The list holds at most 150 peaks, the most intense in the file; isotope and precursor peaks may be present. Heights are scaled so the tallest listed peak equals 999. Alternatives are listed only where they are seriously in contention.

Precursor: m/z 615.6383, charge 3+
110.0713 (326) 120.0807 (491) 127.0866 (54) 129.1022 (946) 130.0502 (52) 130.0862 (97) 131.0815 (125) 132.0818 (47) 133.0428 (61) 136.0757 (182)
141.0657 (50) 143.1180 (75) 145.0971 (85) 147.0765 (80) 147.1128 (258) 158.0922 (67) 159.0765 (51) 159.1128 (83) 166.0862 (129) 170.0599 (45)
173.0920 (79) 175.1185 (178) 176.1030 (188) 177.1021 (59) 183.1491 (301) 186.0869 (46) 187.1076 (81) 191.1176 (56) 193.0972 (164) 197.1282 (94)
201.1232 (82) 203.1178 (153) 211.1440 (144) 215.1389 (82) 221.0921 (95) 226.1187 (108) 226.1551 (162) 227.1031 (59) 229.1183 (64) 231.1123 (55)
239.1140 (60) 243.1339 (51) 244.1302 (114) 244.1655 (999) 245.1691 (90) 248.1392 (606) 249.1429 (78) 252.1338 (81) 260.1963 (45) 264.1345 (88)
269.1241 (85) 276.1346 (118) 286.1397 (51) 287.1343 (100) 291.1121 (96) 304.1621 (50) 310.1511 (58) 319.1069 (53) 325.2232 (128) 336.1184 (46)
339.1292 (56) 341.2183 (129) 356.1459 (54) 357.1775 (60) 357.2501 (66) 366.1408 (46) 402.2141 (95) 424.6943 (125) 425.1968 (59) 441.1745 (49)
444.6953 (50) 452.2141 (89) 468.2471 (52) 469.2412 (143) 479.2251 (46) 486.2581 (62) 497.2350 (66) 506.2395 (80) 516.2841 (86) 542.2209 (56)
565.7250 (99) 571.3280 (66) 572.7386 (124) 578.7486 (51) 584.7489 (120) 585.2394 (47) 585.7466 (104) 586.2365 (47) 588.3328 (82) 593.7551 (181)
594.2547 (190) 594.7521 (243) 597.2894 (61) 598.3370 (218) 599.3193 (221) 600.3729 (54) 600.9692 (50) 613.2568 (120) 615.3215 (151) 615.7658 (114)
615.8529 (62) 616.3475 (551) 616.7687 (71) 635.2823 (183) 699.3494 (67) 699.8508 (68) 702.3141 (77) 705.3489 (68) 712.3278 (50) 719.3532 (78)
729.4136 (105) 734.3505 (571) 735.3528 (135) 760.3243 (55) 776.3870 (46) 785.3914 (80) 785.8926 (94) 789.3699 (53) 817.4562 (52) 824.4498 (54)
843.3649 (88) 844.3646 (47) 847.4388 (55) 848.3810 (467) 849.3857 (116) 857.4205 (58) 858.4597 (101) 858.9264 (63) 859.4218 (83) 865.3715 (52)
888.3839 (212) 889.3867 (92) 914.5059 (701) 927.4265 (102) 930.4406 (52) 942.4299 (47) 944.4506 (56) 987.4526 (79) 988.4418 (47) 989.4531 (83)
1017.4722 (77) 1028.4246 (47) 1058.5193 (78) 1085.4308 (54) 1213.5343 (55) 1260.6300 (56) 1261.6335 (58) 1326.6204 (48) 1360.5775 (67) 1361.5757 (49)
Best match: [+57.0215]-AFATHSTDVEEDKIPK, probability 85%; alternatively other, probability 15%
Modified residues: carbamidomethylation on the N-terminus; Formula: C80H125N21O29; Calculated mass: 1843.8952 Da; Precursor error: -1.2 ppm; Intensity explained: 32%; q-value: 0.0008; Protein match: S-arrestin (SAG, P08168); Residues: 151-166; Observed mass: 1843.893 Da; Residues the ladder does not order: A3-T4, S6-D8, D12-K13
Fragment assignments:
ion	m/z
y2	244.17
y1-H2O	129.10
a2	248.14
immonium F	120.08
immonium H	110.07
y1	147.11
b8	888.38
y2-H2O	226.16
b2	276.13
y6	729.41
y7	858.46
y1-NH3	130.09
y14(2+) iso1	785.89
b8 iso1	889.39
y2 iso1	245.17
y15(2+) iso1	859.42
y14(2+)	785.39
b9	987.45
a2 iso1	249.14
y12(2+) iso1	699.85
y12(2+)	699.35
y3	357.25
y15(2+)	858.93
internal EDKI	486.26
internal ATH	310.15
y11 iso1	1261.63
y11	1260.63
y5	600.37
b8(2+)	444.70
internal HSTD	441.17
y14-H2O(2+)	776.39

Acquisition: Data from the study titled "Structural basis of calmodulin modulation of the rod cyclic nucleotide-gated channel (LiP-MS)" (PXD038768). The sample derives from Bos taurus. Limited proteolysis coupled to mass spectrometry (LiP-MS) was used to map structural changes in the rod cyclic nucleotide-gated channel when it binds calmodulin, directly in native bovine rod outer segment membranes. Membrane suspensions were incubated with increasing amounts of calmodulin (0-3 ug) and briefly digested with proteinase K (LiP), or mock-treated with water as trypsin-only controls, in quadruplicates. Sample conditions: material: rod outer segment membranes. Proteolysis: trypsin. The spectra come from Orbitrap Exploris 480, and fragmentation was by HCD.